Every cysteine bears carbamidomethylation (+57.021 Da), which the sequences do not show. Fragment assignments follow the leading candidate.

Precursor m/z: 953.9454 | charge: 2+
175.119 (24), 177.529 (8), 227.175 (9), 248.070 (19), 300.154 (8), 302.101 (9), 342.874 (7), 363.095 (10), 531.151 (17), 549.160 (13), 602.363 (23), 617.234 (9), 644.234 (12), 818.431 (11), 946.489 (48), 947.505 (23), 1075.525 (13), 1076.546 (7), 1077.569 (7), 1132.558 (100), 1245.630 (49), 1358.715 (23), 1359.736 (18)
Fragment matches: 175.119 (y1), 602.363 (y6), 818.431 (y8), 946.489 (y10), 1075.525 (y11), 1132.558 (y12), 1245.630 (y13), 1358.715 (y14), 248.070 (b2), 363.095 (b3), 549.160 (b5), 531.151 (b5-H2O), 644.234 (b6-H2O), 227.175 (internal-LL), 300.154 (internal-GEL)
Peptide candidates:
1. SCDGELLGEGATDATGVVR (near certain, 99%)
Modifications: only the fixed ones | Backbone bonds with an ion: 10 of 18 | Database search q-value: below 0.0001 | Measured neutral mass: 1905.876 Da | Residues whose order the peaks leave open: S1-C2, G4-E5, G10-A11, T12-D13, A14-V18

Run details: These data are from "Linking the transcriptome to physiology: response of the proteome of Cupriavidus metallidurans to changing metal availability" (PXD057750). Source species: Cupriavidus metallidurans CH34. Conditions of this sample: medium: Tris-buffered mineral salt medium with sodium gluconate. The peptides come from proteins digested with trypsin. Spectra from Orbitrap Exploris 480, fragmentation method HCD.